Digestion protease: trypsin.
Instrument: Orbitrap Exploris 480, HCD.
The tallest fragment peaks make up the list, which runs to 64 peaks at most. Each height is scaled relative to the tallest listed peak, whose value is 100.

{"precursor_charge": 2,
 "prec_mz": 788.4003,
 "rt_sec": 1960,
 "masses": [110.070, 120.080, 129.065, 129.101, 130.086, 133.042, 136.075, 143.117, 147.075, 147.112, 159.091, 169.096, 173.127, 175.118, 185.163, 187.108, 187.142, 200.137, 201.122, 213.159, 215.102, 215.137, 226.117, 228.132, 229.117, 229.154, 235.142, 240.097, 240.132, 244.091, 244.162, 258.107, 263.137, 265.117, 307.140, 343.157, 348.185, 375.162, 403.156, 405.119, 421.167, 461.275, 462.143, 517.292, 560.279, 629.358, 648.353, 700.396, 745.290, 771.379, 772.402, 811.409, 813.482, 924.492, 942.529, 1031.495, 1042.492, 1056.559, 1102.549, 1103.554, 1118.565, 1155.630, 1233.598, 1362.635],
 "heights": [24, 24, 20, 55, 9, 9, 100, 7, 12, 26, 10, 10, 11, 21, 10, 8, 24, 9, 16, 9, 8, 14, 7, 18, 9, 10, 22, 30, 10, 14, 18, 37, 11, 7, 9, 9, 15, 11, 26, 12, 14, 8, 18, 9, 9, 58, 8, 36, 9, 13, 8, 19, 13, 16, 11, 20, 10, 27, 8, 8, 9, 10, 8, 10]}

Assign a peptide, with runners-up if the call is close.
EQYVNEIAPALNSK
Confidence in the match: 99%

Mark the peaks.
136.075,immonium Y
629.358,y6
129.101,y1-H2O
258.107,b2
700.396,y7
240.097,b2-H2O
1056.559,y10
147.112,y1
403.156,b3-H2O
348.185,y3
421.167,b3
813.482,y8
942.529,y9
1155.630,y11
240.132,int. APA
130.086,y1-NH3
343.157,int. VNE
461.275,y4

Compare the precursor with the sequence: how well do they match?
Computed m/z 788.4043, giving -5.1 ppm error.

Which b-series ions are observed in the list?
b2 and b3.

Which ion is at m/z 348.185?
m/z 348.185 is identified as y3, representing the last 3 residues (NSK), charge 1+.

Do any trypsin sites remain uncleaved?
The peptide contains none.